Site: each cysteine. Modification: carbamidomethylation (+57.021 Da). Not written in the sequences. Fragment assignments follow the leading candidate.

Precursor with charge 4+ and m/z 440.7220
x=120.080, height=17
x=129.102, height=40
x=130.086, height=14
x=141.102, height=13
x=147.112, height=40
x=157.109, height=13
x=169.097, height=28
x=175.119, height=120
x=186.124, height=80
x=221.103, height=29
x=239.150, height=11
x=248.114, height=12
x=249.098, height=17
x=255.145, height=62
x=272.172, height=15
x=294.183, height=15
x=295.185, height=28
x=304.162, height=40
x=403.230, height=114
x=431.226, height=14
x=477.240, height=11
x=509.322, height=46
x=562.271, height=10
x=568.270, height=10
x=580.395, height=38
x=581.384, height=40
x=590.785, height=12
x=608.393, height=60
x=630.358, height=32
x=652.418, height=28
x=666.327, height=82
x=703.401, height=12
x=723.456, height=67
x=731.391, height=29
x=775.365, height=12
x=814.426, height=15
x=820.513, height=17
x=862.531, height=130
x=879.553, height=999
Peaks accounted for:
m/z 175.119: y1
m/z 304.162: y2
m/z 403.230: y3
m/z 630.358: y6
m/z 731.391: b6
m/z 157.109: y1-H2O
m/z 703.401: a6
Possible sequences: {"[Acetyl]-AVRPQHM[Oxidation]HDGGIVER": "90%"}
PTMs: acetylation on the N-terminus and oxidation on M7; Chemical formula: C73H118N26O23S; Calculated monoisotopic mass: 1758.8584 Da; Protein match: N-terminal acetyltransferase B complex subunit MDM20 homolog (LOC113502879, A0A7E5WIA1); Position in protein: 2-16; Organism: Trichoplusia ni

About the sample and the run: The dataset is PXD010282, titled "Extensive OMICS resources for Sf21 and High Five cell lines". Species listed for the study: Spodoptera frugiperda and Trichoplusia ni. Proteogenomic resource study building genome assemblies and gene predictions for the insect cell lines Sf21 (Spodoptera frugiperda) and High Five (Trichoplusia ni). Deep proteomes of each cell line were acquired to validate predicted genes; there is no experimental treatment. Experimental condition: strain: High Five; material: cells; extract: tryptic peptides, high pH reversed-phase prefractionated; method: MaxQuant Andromeda peak list, HCD FTMS. Digest: trypsin. The software merged each recognised isotope cluster into one peak at charge 1.